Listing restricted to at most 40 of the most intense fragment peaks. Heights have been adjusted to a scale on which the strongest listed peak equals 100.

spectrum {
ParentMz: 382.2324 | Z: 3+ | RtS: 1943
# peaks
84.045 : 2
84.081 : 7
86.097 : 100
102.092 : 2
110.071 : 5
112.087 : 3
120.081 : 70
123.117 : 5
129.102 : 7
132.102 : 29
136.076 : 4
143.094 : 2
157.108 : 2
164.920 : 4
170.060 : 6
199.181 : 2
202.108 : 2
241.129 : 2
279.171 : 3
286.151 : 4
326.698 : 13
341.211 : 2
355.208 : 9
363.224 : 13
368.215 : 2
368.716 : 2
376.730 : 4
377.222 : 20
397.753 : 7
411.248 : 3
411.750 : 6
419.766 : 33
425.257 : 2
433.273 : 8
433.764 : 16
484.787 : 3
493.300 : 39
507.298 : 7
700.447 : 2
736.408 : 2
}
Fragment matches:
mz,ion
86.097,Imm-L/I
120.081,Imm-F
493.300,y4
132.102,y1
377.222,b6^2+
433.764,b7^2+
326.698,b5^2+
355.208,a3
507.298,b8^2+
286.151,b2
279.171,y2
112.087,Imm-R-NH3
368.215,b6-H2O^2+
736.408,b6-NH3
84.045,Imm-E-H2O
Interpretation: REPLRTIFL - 99%
Formula: C53H89N15O13
Monoisotopic mass: 1143.6764 Da
Precursor error: -0.9 ppm
Intensity explained: 70%
Backbone bonds with an ion: 5 of 8
Protein match: Pleckstrin homology domain-containing family A member 2 (PLEKHA2, Q9HB19)
Residues: 236-244
Organism: Homo sapiens
Observed mass: 1143.675 Da
Order not fixed by the main ion series: R1-E2, P3-R5

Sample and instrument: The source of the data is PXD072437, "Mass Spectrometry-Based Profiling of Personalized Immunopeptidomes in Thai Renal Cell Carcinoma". This one is from Homo sapiens. Sample details: material: kidney tumour tissue; clinical group: renal cell carcinoma; extract: HLA class I immunopeptides (W6/32 immunoprecipitation); fraction: 6. These peptides were analyzed without prior protease digestion. These spectra were measured on Q Exactive HF.